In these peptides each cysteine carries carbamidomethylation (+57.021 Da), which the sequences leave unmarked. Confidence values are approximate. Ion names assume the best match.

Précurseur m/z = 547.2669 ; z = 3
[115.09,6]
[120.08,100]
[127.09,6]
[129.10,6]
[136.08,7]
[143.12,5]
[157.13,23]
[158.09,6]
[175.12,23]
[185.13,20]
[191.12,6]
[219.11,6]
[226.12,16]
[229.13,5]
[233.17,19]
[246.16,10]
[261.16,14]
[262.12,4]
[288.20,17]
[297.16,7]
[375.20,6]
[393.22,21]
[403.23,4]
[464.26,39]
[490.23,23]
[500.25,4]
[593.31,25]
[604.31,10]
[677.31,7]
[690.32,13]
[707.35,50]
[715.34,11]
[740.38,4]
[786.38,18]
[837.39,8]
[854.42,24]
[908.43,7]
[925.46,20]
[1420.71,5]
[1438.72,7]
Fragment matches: {"175.12": "y_1", "246.16": "y_2", "393.22": "y_3", "464.26": "y_4", "593.31": "y_5", "297.16": "y_5++", "707.35": "y_6", "854.42": "y_7", "925.46": "y_8", "690.32": "y_12++", "261.16": "b_2", "375.20": "b_3", "490.23": "b_4", "715.34": "b_6", "786.38": "b_7", "158.09": "y_1-NH3", "229.13": "y_2-NH3", "837.39": "y_7-NH3", "908.43": "y_8-NH3", "233.17": "a_2", "191.12": "internal AF-CO", "219.11": "internal AF", "226.12": "internal PQ", "262.12": "internal FN", "120.08": "Imm-F"}
Putative IDs:
1. FLNDPQAFNEAFAR - secure, 99%
Modifications: none
Mass error: -0.1 ppm
Explained intensity: 79%
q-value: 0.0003
Neutral mass: 1638.779 Da
Order taken from the database: F1-L2, P5-Q6

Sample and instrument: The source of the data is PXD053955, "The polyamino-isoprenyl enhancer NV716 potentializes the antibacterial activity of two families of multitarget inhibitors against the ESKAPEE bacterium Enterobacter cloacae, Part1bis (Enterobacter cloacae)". Organism(s): Enterobacter cloacae. Sample details: strain: ATCC 23355; material: cell lysate; extract: streptavidin enrichment of click-labelled proteins. Digestion protease: trypsin. Measured on Q Exactive Plus. Multiply charged fragments may be listed at their singly charged m/z, since the data were charge-deconvoluted.